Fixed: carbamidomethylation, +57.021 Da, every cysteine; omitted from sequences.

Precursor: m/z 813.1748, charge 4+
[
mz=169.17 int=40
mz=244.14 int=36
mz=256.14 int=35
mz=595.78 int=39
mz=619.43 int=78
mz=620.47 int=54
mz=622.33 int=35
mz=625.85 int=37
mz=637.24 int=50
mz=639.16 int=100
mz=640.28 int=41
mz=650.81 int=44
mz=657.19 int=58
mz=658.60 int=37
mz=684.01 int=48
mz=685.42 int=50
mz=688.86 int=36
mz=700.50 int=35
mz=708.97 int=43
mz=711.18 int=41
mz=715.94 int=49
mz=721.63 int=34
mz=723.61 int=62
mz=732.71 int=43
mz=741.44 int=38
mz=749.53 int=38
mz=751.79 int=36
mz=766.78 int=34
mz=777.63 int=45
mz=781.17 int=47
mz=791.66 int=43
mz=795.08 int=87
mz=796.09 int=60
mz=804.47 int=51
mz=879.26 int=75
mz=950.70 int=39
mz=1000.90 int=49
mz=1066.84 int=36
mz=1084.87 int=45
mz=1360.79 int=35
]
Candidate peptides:
* SPAAPAAASASLSPATAAPQTAPKEATTIPSCKK 90%
Elemental formula: C139H233N39O48S | Theoretical neutral mass: 3248.6711 Da | Error: -0.3 ppm | Explained intensity: 20% | Cleavages seen: 6 of 33 | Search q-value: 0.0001 | Neutral mass: 3248.670 Da | Order taken from the database: S1-A3, A4-A8, S9-S13, P14-A15, T16-T21, A22-I29, P30-K34
Annotated peaks: 619.43 y5, 715.94 y13(2+), 1000.90 y19(2+), 1084.87 y21(2+), 723.61 y21(3+), 256.14 b3, 637.24 b8

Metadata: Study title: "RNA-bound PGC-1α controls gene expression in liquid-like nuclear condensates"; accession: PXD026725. Origin (species): Mus musculus. Digestion protease: trypsin. The fragment scans are low resolution (about ±0.5 m/z).